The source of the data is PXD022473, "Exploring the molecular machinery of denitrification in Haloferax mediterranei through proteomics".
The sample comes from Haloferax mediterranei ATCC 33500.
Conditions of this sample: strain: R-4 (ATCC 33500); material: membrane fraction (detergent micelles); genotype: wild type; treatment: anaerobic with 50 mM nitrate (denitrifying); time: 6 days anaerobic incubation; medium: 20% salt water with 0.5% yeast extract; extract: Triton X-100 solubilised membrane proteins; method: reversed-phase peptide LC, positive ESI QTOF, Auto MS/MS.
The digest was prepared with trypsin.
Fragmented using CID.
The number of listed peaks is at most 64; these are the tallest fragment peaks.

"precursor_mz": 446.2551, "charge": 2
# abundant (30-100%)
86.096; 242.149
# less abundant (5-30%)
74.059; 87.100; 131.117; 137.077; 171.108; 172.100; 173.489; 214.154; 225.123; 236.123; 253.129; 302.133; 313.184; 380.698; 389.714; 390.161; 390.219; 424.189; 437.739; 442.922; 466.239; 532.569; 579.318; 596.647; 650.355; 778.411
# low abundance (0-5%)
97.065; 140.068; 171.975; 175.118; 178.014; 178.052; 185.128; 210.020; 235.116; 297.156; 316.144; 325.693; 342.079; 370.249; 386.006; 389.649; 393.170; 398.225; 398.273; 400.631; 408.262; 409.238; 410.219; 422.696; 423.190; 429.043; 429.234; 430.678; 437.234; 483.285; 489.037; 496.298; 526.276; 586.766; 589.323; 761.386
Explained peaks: 86.096 (immonium L/I), 87.100 (immonium L/I M+1), 185.128 (internal AL), 214.154 (a2), 225.123 (b2-NH3), 235.116 (y2-H2O), 242.149 (b2), 253.129 (y2), 313.184 (b3), 389.714 (y8^2), 408.262 (b4-H2O), 409.238 (b4-NH3), 437.739 (precursor-NH3^2), 466.239 (y5), 483.285 (b5), 579.318 (y6), 650.355 (y7), 761.386 (y8-NH3), 778.411 (y8)
Suggested sequence: IQALGGVPH
Estimated confidence: 0.99
Molecular formula: C40H66N12O11; Calculated mass: 890.4974 Da; Precursor error: -2.0 ppm; Share of listed intensity explained: 58%; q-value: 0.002; Observed mass: 890.496 Da; Peptide ends: one end was not made by the enzyme; Order taken from the database: G6-V7, P8-H9